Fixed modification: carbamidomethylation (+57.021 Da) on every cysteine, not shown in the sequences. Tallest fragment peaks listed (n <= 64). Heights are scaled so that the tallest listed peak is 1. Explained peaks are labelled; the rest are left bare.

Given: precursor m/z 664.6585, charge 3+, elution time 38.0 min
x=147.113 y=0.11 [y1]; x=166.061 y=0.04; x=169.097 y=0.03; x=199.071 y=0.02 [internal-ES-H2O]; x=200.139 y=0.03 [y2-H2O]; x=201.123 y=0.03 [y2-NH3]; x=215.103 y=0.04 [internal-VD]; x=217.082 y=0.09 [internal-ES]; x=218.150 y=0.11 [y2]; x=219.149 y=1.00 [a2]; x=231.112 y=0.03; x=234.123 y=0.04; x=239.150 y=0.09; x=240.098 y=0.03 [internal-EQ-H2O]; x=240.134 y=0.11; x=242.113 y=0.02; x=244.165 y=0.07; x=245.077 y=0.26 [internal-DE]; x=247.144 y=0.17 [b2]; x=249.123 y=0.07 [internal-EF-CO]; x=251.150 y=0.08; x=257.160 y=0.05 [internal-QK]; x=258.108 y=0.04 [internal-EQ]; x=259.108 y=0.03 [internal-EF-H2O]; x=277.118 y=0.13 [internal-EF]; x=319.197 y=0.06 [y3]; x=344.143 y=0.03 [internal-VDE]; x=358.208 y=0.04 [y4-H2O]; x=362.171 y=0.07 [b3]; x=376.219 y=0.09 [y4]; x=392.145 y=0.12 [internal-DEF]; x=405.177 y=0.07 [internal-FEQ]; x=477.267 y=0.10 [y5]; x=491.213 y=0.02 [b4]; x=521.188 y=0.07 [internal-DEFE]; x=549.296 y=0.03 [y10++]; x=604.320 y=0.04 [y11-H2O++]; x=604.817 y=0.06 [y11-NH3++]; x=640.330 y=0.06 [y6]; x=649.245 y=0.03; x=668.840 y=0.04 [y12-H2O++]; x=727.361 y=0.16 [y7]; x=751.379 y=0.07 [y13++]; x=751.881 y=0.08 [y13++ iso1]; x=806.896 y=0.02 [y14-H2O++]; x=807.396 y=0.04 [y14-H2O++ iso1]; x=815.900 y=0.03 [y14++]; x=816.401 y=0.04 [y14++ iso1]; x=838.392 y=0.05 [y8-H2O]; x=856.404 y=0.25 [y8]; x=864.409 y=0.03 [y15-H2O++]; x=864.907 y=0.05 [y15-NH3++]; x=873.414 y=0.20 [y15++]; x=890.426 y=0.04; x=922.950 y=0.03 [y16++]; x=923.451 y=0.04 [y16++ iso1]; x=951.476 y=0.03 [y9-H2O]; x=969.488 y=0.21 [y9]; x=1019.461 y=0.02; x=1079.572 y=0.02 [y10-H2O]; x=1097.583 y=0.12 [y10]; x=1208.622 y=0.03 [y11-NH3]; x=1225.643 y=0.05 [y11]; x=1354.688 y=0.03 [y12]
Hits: {"FVDEFEQKIESYTGTAK": "99%"}
Theoretical neutral mass: 1990.9524 Da; Precursor error: +0.6 ppm; Explained intensity: 89%; From protein: DegT/DnrJ/EryC1/StrS aminotransferase (VSAL_I0171, B6EPC8); Position in protein: 50-66; Order not shown by the fragments: none

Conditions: The sample is from Aliivibrio salmonicida LFI1238. The sample: strain: LFI1238; medium: minimal medium with 1% beta-chitin as sole carbon source; time: mid-exponential phase. Digestion protease: trypsin. Tandem mass spectra were obtained on Q Exactive by means of HCD fragmentation.